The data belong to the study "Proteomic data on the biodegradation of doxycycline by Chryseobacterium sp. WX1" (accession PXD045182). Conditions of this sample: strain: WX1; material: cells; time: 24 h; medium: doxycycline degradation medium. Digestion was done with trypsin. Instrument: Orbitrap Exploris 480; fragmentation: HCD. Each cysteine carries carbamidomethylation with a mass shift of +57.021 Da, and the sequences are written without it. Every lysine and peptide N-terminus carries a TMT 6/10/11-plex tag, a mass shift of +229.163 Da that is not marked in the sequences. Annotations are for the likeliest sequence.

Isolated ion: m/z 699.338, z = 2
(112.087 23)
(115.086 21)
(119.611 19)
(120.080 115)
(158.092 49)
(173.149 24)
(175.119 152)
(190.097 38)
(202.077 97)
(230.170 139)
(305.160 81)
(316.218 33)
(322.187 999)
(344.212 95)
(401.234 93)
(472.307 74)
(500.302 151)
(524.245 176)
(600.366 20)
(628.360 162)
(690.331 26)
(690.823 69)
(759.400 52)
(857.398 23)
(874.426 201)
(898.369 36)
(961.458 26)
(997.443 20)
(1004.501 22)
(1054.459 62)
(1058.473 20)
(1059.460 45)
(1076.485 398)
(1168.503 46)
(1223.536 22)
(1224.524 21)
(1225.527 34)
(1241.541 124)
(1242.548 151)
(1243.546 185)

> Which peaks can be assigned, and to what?
y1 +R at 175.119; y2 +F at 322.187; y4 +SD at 524.245; y7 +QMD at 898.369; y8 +V at 997.443; y9 +G at 1054.459; b1 +N at 344.212; b2 +G at 401.234; b3 +V at 500.302; b4 +Q at 628.360; b5 +M at 759.400; b6 +D at 874.426; b7 +S at 961.458; b8 +D at 1076.485; y1-NH3 at 158.092; y2-NH3 at 305.160; b6-NH3 at 857.398; b8-H2O at 1058.473; b8-NH3 at 1059.460; a1 at 316.218; a3 at 472.307; a4 at 600.366; precursor-H2O²⁺ at 690.331; precursor-NH3²⁺ at 690.823; immonium R-NH3 at 112.087; immonium F at 120.080; whole tag at 230.170

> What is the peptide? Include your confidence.
1) NGVQMDSDFR [firm, 99%]